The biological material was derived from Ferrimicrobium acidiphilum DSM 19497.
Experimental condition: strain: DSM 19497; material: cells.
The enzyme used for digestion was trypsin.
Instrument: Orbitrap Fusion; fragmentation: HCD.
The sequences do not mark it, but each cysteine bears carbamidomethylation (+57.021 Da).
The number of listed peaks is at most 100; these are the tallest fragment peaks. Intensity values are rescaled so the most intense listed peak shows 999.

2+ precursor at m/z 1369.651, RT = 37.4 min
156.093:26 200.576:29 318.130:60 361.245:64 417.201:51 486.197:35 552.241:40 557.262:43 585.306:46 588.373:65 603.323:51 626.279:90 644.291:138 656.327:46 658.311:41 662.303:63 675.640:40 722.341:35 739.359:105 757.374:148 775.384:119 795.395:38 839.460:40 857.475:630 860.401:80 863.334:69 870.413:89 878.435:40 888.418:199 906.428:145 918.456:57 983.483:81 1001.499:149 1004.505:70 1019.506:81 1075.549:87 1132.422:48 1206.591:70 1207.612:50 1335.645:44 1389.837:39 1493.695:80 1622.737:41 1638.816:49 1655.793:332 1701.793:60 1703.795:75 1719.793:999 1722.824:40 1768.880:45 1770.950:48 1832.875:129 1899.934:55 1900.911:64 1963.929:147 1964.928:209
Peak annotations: [(361.245, "y3 +TIK"), (588.373, "y5 +NI"), (857.475, "y8 +PGD"), (1004.505, "y9 +M[Oxidation]"), (1075.549, "y10 +A"), (1206.591, "y11 +M"), (1335.645, "y12 +E"), (1493.695, "y14 +GT"), (1622.737, "y15 +E"), (1719.793, "y16 +P"), (860.401, "y16^2"), (1832.875, "y17 +L"), (1963.929, "y18 +M"), (318.130, "b3 +TTD"), (417.201, "b4 +V"), (662.303, "b7 +TGS"), (775.384, "b8 +I"), (906.428, "b9 +M"), (1019.506, "b10 +L"), (839.460, "y8-H2O"), (1655.793, "y16-CH4SO"), (1701.793, "y16-H2O"), (1768.880, "y17-CH4SO"), (1899.934, "y18-CH4SO"), (557.262, "b6-H2O"), (644.291, "b7-H2O"), (757.374, "b8-H2O"), (888.418, "b9-H2O"), (1001.499, "b10-H2O"), (878.435, "a9"), (1964.928, "y18 isotope")]
Peptide candidates:
1) TTDVTGSIMLPEGTEMAM[Oxidation]PGDNITIK [almost certain, 99%]
Modified residues: oxidation on M18; Theoretical neutral mass: 2737.2860 Da; Share of listed intensity explained: 77%; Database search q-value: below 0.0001; Protein match: Elongation factor Tu (tuf, A0A0D8FWX0); Location: 336-361; Observed mass: 2737.287 Da